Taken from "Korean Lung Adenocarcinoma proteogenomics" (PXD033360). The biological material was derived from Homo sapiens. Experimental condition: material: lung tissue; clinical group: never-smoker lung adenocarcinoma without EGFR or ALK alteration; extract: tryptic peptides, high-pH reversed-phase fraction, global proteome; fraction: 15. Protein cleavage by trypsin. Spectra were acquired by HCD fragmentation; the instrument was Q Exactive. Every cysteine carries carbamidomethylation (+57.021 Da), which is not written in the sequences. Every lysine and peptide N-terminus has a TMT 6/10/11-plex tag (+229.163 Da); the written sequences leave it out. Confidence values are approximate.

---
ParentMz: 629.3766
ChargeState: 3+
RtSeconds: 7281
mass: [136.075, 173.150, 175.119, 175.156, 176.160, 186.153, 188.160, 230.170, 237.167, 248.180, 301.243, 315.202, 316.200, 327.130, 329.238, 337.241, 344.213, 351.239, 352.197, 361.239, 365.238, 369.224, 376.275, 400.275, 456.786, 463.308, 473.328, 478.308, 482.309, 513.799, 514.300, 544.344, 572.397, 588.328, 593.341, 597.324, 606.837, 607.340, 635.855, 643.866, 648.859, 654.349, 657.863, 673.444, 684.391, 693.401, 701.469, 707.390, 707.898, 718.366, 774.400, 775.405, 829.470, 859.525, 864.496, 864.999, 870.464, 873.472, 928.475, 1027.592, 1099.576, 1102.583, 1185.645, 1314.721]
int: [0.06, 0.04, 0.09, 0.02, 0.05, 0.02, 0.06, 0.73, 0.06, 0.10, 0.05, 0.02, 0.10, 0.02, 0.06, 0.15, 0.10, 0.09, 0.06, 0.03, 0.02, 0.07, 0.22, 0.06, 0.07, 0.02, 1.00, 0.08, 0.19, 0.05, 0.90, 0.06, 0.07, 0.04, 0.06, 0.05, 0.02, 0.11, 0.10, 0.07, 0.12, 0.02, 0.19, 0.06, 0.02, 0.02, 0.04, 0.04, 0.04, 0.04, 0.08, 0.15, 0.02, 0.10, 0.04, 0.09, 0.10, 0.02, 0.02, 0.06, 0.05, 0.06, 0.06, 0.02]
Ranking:
1. NKPNDWTVPK (firm)
Theoretical neutral mass: 1885.1030 Da
Intensity explained: 61%
Source protein: D-glucuronyl C5-epimerase (GLCE, O94923)
Taxon: Homo sapiens
Fragment matches: 376.275 is y1; 473.328 is y2; 237.167 is y2++; 572.397 is y3; 673.444 is y4; 859.525 is y5; 1185.645 is y8; 344.213 is b1; 701.469 is b2; 351.239 is b2++; 456.786 is b4++; 1027.592 is b5; 514.300 is b5++; 607.340 is b6++; 1314.721 is b7; 657.863 is b7++; 648.859 is b7-H2O++; 327.130 is int PND; 684.391 is int KPND; 230.170 is cleaved tag